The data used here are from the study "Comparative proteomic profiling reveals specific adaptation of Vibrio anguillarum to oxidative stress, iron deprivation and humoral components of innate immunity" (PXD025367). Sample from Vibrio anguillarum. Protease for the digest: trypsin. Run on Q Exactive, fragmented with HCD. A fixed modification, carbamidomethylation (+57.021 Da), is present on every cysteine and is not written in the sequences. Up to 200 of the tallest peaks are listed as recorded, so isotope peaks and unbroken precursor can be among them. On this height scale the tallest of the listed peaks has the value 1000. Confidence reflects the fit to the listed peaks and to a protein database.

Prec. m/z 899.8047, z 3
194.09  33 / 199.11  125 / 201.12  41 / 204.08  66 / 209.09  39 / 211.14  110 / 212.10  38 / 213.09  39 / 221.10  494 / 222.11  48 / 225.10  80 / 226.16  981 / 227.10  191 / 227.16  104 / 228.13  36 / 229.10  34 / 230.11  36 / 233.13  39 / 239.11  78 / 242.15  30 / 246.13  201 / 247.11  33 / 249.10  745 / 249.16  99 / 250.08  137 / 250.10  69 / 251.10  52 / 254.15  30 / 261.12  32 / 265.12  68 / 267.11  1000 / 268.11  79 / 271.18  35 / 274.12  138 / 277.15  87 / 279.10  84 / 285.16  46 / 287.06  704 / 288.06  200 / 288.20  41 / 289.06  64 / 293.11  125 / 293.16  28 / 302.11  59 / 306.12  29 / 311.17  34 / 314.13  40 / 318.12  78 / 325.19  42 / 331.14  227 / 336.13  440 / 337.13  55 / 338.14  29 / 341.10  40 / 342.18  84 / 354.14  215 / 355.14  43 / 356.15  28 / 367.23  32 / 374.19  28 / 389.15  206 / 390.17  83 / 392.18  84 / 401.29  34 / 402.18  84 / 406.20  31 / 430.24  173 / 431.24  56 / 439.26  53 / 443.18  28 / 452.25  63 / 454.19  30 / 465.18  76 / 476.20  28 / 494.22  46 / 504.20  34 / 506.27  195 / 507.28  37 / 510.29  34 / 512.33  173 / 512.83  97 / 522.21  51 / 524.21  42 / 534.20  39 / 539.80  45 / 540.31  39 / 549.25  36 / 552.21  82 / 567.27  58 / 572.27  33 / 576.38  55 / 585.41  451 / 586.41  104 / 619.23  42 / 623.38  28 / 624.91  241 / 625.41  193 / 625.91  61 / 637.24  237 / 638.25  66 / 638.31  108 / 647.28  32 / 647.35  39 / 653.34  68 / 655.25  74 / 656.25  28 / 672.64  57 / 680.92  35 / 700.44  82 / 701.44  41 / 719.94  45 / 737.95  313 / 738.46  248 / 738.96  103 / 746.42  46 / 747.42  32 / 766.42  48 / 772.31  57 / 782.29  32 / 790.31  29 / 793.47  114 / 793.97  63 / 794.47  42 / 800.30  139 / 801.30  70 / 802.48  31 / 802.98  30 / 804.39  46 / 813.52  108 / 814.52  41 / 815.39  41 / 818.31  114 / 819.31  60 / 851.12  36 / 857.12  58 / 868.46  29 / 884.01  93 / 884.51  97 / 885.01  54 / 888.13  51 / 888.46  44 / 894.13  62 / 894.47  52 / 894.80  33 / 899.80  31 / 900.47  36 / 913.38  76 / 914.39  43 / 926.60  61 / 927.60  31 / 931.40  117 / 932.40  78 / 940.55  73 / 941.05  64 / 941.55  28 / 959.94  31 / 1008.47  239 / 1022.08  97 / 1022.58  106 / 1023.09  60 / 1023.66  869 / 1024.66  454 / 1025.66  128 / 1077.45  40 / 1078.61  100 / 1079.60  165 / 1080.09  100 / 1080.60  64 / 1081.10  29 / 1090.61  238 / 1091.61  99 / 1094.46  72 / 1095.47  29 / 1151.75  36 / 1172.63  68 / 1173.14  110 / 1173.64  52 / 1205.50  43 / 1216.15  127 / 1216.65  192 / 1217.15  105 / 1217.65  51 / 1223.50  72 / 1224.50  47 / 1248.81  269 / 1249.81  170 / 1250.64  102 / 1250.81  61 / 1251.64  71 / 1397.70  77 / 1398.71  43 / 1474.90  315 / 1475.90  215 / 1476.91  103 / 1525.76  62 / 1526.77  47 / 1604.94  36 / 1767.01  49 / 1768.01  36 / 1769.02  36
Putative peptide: EHSWDYIYEPEPKPLLDALLLR
Estimated confidence: almost certain
Modifications: none; Calculated mass: 2696.3850 Da; Precursor error: +2.7 ppm; Bonds covered: 17 of 21; Protein: ATP synthase gamma chain (atpG, A0A191W7G4); Protein positions: 202-223; Protein's organism: Vibrio anguillarum
Peaks accounted for: y2 +LR 288.20, y3 +L 401.29, y5 +AL 585.41, y6 +D 700.44, y7 +L 813.52, y8 +L 926.60, y9 +P 1023.66, y9 2+ 512.33, y10 +K 1151.75, y10 2+ 576.38, y11 +P 1248.81, y11 2+ 624.91, y13 +PE 1474.90, y13 2+ 737.95, y14 2+ +E 802.48, y15 +Y 1767.01, y15 2+ 884.01, y16 2+ +I 940.55, y17 2+ +Y 1022.08, y18 2+ +D 1079.60, y19 2+ +W 1172.63, y20 2+ +S 1216.15, b2 +EH 267.11, b3 +S 354.14, b5 +WD 655.25, b6 +Y 818.31, b7 +I 931.40, b8 +Y 1094.46, b9 +E 1223.50, y2-NH3 271.18, y14-H2O 2+ 793.47, b2-H2O 249.10, b3-H2O 336.13, b4-H2O 522.21, b5-H2O 637.24, b6-H2O 800.30, b7-H2O 913.38, b9-H2O 1205.50, a2 239.11, a6 790.31, p-NH3 3+ 894.13, p 3+ 899.80, int. EP-CO 199.11, int. EP-H2O 209.09, int. PL 211.14, int. HS 225.10, int. PK 226.16, int. EP 227.10, int. YI-CO 249.16, int. DY-CO 251.10, int. YE-CO 265.12, int. SW 274.12, int. YI 277.15, int. DY 279.10, int. YE 293.11, int. WD 302.11, int. EPE-H2O 338.14, int. EPE 356.15, int. SWD 389.15, int. YEP 390.17, int. DYI 392.18, int. IYE 406.20, int. PLLD 439.26, int. PEPK 452.25, int. WDY 465.18, int. PLLDA 510.29, int. SWDY 552.21, int. PLLDAL 623.38, int. PK iso1 227.16, b2-H2O iso1 250.10, b2 iso1 268.11, b3-H2O iso1 337.13, b3 iso1 355.14, y9 2+ iso1 512.83, y5 iso1 586.41, y11 2+ iso1 625.41, y11 2+ iso2 625.91, b5-H2O iso1 638.25, b5 iso1 656.25, y6 iso1 701.44, y13 2+ iso1 738.46, y13 2+ iso2 738.96, y14-H2O 2+ iso1 793.97, y14-H2O 2+ iso2 794.47, b6-H2O iso1 801.30, y14 2+ iso1 802.98, y7 iso1 814.52, b6 iso1 819.31, y15 2+ iso1 884.51, y15 2+ iso2 885.01, p-NH3 3+ iso1 894.47, p-NH3 3+ iso2 894.80, b7-H2O iso1 914.39, y8 iso1 927.60, b7 iso1 932.40, y16 2+ iso1 941.05, y16 2+ iso2 941.55, y17 2+ iso1 1022.58, y17 2+ iso2 1023.09, y9 iso1 1024.66, y9 iso2 1025.66, b8 iso1 1095.47, y19 2+ iso1 1173.14, y19 2+ iso2 1173.64, y20 2+ iso1 1216.65, y20 2+ iso2 1217.15, y20 2+ iso3 1217.65, b9 iso1 1224.50, y11 iso1 1249.81, y11 iso2 1250.81, y13 iso1 1475.90, y13 iso2 1476.91, y15 iso1 1768.01, y15 iso2 1769.02